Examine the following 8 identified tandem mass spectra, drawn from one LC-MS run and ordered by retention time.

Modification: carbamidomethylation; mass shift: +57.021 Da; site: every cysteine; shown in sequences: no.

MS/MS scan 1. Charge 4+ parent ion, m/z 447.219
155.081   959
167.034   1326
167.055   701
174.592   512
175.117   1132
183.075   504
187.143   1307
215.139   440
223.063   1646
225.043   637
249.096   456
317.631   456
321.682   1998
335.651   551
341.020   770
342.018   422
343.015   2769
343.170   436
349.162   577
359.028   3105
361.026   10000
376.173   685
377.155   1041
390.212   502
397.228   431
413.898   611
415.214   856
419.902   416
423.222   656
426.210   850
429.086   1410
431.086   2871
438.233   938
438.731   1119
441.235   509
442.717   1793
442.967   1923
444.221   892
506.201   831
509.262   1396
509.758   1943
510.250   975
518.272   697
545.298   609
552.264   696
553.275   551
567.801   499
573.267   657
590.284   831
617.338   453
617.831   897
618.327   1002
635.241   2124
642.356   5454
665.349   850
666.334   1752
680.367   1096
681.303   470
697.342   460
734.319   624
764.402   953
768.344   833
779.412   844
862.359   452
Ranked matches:
#1 QAGHEEVQQHPEQLR	99%
Peak identities: 175.117: y1+ | 183.075: b2-NH3+ | 317.631: b6-H2O++ | 321.682: y5++ | 376.173: b7++ | 377.155: b4-NH3+ | 390.212: y6++ | 442.717: precursor-H2O++++ | 442.967: precursor-NH3++++ | 506.201: b5-NH3+ | 509.262: y8-H2O++ | 509.758: y8-NH3++ | 518.272: y8++ | 545.298: y4+ | 553.275: y14+++ | 567.801: y9++ | 635.241: b6-NH3+ | 642.356: y5+ | 734.319: b7-NH3+ | 779.412: y6+ | 862.359: b8-NH3+

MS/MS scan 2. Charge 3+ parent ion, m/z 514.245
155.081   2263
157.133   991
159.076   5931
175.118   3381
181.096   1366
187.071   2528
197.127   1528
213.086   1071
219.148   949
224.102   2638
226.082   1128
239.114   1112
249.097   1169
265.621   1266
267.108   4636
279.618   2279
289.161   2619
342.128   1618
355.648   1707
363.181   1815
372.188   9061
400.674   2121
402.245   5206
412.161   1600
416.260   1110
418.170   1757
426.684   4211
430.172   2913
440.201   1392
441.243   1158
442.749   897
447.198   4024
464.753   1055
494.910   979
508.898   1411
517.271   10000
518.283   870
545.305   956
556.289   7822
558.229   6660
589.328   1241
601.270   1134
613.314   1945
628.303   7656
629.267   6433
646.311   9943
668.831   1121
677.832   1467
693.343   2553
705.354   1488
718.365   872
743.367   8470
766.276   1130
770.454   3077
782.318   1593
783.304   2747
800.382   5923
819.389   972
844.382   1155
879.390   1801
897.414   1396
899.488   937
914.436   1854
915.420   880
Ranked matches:
#1 DAENPDEPKEGIAR	99%
Peak identities: 159.076: a2+ | 175.118: y1+ | 187.071: b2+ | 416.260: y4+ | 441.243: y8-H2O++ | 545.305: y5+ | 556.289: y10++ | 613.314: y11++ | 668.831: y12-H2O++ | 677.832: y12++ | 770.454: y7+ | 899.488: y8+
Apparently also in the isolation window: HEYQANGPEDLNR [z=3] - 267.108: b2+ | 289.161: y2+ | 402.245: y3+ | 430.172: b3+ | 517.271: y4+ | 558.229: b4+ | 629.267: b5+ | 646.311: y5+ | 743.367: y6+ | 800.382: y7+ | 914.436: y8+

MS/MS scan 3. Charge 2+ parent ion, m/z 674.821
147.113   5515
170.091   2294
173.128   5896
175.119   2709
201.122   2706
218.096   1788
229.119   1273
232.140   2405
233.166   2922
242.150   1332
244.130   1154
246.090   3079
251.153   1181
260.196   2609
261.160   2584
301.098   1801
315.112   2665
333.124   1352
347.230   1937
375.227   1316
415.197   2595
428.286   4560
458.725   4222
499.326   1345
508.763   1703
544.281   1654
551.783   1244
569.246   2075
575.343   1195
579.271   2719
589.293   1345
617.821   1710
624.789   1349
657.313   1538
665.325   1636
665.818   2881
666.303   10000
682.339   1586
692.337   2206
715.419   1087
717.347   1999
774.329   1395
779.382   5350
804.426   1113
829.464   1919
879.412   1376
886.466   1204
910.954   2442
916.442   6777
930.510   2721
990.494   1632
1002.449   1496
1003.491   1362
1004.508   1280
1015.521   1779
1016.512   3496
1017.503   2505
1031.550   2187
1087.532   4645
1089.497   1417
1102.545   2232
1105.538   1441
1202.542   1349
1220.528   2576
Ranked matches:
#1 KDDWNDIDSIK	95%
Peak identities: 147.113: y1+ | 244.130: b2+ | 260.196: y2+ | 347.230: y3+ | 575.343: y5+ | 665.818: precursor-H2O++ | 666.303: precursor-NH3++ | 990.494: y8+ | 1202.542: b10+ | 1220.528: y10+
Apparently also in the isolation window: NMSVHLSPCFR [z=2] - 175.119: y1+ | 246.090: b2+ | 333.124: b3+ | 579.271: y4+ | 682.339: b6+ | 1015.521: y8+ | 1102.545: y9+

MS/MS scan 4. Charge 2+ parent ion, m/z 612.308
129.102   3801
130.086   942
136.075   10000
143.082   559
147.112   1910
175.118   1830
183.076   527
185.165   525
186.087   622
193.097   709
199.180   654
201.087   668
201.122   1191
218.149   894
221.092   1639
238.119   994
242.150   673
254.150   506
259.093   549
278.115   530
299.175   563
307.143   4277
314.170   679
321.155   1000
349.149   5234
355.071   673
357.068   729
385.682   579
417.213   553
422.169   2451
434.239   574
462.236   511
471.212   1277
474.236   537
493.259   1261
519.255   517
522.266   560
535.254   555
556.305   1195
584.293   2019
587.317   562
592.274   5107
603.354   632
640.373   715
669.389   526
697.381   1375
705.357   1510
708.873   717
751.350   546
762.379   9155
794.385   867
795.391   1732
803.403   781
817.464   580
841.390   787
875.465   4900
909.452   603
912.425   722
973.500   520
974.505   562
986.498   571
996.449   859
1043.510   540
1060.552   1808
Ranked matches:
#1 YGQLGLGIDCK	99%
Peak identities: 129.102: y1-H2O+ | 130.086: y1-NH3+ | 136.075: imm(Y) | 147.112: y1+ | 186.087: int. GQ | 193.097: a2+ | 221.092: b2+ | 242.150: int. QL | 307.143: y2+ | 321.155: a3+ | 349.149: b3+ | 422.169: y3+ | 434.239: a4+ | 462.236: b4+ | 493.259: y9-H2O++ | 519.255: b5+ | 522.266: y10-NH3++ | 535.254: y4+ | 592.274: y5+ | 705.357: y6+ | 762.379: y7+ | 875.465: y8+ | 986.498: y9-NH3+ | 1043.510: y10-NH3+ | 1060.552: y10+

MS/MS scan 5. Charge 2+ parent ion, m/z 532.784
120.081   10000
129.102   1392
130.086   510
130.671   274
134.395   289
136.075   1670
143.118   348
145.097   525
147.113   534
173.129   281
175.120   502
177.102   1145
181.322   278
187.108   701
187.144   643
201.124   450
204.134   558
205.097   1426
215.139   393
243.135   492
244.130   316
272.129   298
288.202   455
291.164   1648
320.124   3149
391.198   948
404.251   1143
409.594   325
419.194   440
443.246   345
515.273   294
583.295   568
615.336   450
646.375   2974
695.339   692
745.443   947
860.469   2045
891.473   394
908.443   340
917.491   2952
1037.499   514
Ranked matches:
#1 FGDVLEISGK	99%
Peak identities: 120.081: imm(F) | 129.102: y1-H2O+ | 130.086: y1-NH3+ | 147.113: y1+ | 173.129: int. IS-CO | 177.102: a2+ | 187.108: y2-NH3+ | 201.124: int. IS | 204.134: y2+ | 205.097: b2+ | 215.139: int. LE-CO | 243.135: int. LE | 291.164: y3+ | 320.124: b3+ | 391.198: a4+ | 404.251: y4+ | 419.194: b4+ | 443.246: int. LEIS | 646.375: y6+ | 745.443: y7+ | 860.469: y8+ | 917.491: y9+

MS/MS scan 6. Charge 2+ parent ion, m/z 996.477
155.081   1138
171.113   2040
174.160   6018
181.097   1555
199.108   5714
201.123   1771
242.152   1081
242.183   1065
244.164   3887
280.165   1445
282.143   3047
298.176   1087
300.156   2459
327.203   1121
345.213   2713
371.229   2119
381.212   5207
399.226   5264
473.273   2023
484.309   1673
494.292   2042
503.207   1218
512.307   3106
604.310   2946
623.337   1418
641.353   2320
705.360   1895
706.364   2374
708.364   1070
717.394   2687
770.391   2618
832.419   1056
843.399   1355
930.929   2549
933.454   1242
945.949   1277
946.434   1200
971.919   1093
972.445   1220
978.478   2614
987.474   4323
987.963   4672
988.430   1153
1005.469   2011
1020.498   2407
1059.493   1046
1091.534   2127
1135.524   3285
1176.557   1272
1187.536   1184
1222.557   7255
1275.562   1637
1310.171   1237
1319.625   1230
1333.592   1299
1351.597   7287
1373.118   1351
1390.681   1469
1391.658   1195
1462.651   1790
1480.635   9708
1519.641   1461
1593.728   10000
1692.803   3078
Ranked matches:
#1 TPTVLEESDSTDIMQTPK	99%
Peak identities: 171.113: a2+ | 181.097: b2-H2O+ | 199.108: b2+ | 201.123: int. TV | 244.164: y2+ | 280.165: int. PTV-H2O | 282.143: b3-H2O+ | 298.176: int. PTV | 300.156: b3+ | 327.203: y3-H2O+ | 345.213: y3+ | 371.229: a4+ | 381.212: b4-H2O+ | 399.226: b4+ | 473.273: y4+ | 484.309: a5+ | 494.292: b5-H2O+ | 512.307: b5+ | 604.310: y5+ | 623.337: b6-H2O+ | 641.353: b6+ | 717.394: y6+ | 770.391: b7+ | 832.419: y7+ | 933.454: y8+ | 945.949: y17++ | 972.445: b9+ | 987.474: precursor-H2O++ | 987.963: precursor-NH3++ | 1020.498: y9+ | 1059.493: b10+ | 1135.524: y10+ | 1222.557: y11+ | 1275.562: b12+ | 1333.592: y12-H2O+ | 1351.597: y12+ | 1462.651: y13-H2O+ | 1480.635: y13+ | 1593.728: y14+ | 1692.803: y15+

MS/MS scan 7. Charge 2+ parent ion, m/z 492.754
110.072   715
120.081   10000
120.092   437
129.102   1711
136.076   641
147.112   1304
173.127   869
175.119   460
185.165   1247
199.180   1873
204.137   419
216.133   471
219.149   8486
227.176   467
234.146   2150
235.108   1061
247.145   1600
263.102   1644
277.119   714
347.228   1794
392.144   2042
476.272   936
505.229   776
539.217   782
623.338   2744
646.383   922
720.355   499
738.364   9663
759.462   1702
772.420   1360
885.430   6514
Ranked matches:
#1 VFDFELSK	99%
Peak identities: 120.081: imm(F) | 129.102: y1-H2O+ | 147.112: y1+ | 216.133: y2-H2O+ | 219.149: a2+ | 234.146: y2+ | 235.108: int. FD-CO | 247.145: b2+ | 263.102: int. FD | 277.119: int. FE | 347.228: y3+ | 392.144: int. DFE | 476.272: y4+ | 505.229: int. DFEL | 623.338: y5+ | 720.355: y6-H2O+ | 738.364: y6+ | 885.430: y7+

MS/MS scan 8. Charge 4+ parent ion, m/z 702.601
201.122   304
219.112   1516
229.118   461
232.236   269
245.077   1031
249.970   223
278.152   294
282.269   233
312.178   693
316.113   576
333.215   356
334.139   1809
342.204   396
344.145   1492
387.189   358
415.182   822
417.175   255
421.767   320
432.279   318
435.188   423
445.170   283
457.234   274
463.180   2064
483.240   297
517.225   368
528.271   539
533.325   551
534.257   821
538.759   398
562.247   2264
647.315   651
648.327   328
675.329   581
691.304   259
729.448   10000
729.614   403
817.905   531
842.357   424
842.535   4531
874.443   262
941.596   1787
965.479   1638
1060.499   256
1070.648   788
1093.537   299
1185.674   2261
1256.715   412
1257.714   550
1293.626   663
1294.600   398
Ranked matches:
#1 QKEVNENFAIDLIAEQPVNEVDHR	90%
Peak identities: 219.112: y5+++ | 312.178: y2+ | 483.240: y8++ | 538.759: y9-NH3++ | 647.315: y11++ | 817.905: y14++ | 874.443: y15++ | 965.479: y8+ | 1060.499: b9+ | 1093.537: y9+ | 1293.626: y11+
Apparently also in the isolation window: FADEVIPVTVSVK [z=2] - 333.215: y3+ | 334.139: b3+ | 432.279: y4+ | 463.180: b4+ | 533.325: y5+ | 562.247: b5+ | 729.448: y7+ | 842.535: y8+ | 941.596: y9+ | 1070.648: y10+ | 1185.674: y11+ | 1256.715: y12+

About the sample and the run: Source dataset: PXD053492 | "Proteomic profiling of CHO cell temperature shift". The sample was obtained from Cricetulus griseus. The proteins underwent trypsin digestion. Setup: Orbitrap Eclipse, HCD.